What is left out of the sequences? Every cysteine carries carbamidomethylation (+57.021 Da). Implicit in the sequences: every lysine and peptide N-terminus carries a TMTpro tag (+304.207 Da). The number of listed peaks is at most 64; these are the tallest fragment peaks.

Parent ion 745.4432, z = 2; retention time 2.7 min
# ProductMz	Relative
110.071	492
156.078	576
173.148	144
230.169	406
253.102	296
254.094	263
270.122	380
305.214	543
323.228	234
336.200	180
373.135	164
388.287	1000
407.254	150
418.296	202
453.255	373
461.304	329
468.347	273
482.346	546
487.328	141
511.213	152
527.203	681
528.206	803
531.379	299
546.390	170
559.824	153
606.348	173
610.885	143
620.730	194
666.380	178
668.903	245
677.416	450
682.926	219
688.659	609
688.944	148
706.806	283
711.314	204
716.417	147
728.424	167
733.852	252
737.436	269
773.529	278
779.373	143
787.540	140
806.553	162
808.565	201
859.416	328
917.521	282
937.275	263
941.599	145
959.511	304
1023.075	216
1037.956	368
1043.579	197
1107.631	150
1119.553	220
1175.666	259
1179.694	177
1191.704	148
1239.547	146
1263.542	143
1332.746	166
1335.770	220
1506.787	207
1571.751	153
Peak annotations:
y(1) +H 156.078
y(2) +N 270.122
y(4) +PC 527.203
y(5) +K 959.511
b(1) +I 418.296
b(2) +I 531.379
b(5)^2 +KPC 610.885
H immonium 110.071
intact tag 305.214
Peptide candidates:
  IIKPCNH - 98%
Mods: only the fixed ones
Mass error: -0.9 ppm
Matched intensity: 21%
Observed mass: 1488.872 Da
Cleavage: one end was not made by the enzyme
Stretches of unproven order: P4-C5

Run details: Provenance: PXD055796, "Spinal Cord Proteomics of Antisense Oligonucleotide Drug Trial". The sample comes from Homo sapiens. Digestion was done with trypsin. Run on Orbitrap Astral, fragmented with HCD.